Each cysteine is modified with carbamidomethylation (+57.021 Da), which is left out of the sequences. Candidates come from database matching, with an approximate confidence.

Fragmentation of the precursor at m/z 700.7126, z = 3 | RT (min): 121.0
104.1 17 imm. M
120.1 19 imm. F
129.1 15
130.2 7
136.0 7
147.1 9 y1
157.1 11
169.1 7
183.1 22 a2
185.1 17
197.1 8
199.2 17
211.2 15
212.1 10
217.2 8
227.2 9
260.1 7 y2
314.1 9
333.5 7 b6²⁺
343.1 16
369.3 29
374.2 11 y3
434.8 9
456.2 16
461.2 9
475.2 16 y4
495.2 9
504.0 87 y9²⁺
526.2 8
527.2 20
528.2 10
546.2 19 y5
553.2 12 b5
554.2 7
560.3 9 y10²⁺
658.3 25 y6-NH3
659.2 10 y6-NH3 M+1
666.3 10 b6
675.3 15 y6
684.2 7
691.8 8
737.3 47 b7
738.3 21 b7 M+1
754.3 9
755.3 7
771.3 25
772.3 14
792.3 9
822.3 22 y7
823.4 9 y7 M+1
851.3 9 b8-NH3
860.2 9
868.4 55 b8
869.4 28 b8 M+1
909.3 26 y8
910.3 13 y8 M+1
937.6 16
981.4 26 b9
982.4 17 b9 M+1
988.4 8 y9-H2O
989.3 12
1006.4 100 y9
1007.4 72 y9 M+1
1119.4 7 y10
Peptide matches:
- PIPNMLAMLLPSFEATNLK - near certain, 99%
PTMs: none
Formula: C96H158N22O26S2
Theoretical neutral mass: 2099.1159 Da
Error: +0.0 ppm
Explained intensity: 66%
Bond coverage: 14 of 18
Protein: Putative virion structural protein 5 (SPN3US_0051, G5DEE4)
Location: 2-20
Taxon: Salmonella phage
Measured neutral mass: 2099.116 Da

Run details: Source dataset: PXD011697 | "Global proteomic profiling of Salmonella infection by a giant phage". Biological source: Salmonella phage SPN3US. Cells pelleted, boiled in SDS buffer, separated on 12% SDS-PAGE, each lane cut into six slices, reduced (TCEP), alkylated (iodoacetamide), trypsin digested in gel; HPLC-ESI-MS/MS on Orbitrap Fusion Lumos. The sample: material: cells; medium: M9CA medium with glucose. Enzyme used for proteolysis: trypsin. The experiment used Orbitrap Fusion Lumos as its mass spectrometer. The fragment scans are low resolution (about ±0.5 m/z).